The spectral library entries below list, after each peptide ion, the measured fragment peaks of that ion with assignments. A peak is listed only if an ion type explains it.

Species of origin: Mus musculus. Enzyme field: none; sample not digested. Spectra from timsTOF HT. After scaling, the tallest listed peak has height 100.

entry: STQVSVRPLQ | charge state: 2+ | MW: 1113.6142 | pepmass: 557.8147
m/z        I(rel)     Annotation
================================
699.414    100        y(6)
798.479    27         y(7)
299.139    21         b(3)-H2O
926.546    12         y(8)
549.305    11         precursor-NH3++
758.417    9          b(7)
548.805    8          precursor-H2O++
398.204    8          b(4)-H2O
612.378    8          y(5)
//
Match probability: 99%